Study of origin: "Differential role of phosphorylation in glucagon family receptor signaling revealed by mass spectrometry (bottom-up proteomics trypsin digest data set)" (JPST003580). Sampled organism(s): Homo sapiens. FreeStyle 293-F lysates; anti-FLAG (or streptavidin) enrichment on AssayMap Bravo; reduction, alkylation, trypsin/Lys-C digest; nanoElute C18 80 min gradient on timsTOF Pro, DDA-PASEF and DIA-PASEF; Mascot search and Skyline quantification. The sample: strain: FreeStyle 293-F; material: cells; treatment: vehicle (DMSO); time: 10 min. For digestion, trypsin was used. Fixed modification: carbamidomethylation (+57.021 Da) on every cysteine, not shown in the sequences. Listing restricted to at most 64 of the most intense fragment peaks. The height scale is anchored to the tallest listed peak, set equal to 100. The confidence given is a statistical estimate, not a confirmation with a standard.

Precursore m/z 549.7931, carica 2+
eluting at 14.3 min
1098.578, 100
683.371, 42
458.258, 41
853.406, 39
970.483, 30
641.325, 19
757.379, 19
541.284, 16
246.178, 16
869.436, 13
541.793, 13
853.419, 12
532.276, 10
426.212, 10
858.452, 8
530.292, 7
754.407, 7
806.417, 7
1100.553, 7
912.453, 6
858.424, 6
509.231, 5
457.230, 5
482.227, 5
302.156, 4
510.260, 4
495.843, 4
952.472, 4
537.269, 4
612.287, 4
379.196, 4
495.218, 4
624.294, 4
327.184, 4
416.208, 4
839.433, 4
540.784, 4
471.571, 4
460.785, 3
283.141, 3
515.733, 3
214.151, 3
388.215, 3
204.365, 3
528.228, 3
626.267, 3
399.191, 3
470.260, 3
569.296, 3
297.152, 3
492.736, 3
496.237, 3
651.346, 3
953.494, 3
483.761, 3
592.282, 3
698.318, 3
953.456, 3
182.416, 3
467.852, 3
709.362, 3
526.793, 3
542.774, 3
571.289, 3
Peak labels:
y2 +VK 246.18
y4 +PD 458.26
y6 +PQ 683.37
y7 +A 754.41
y8 +D 869.44
y9 +T 970.48
b6 641.33
b8 +PD 853.41
b9 +V 952.47
y5-NH3 569.30
y8-H2O^2 426.21
y9-NH3 953.46
b4-NH3 399.19
b5-NH3 496.24
b6-NH3 624.29
precursor-H2O^2 540.78
precursor-NH3^2 541.28
precursor 1098.58
PQPDV internal 537.27
Best hit: KTDAPQPDVK
Confidence in the match: 99%
Mods: none | Formula: C47H79N13O17 | Error: -0.0 ppm | Explained intensity: 62% | Protein match: Calnexin (CANX, P27824) | Location: 516-525 | Organism: Homo sapiens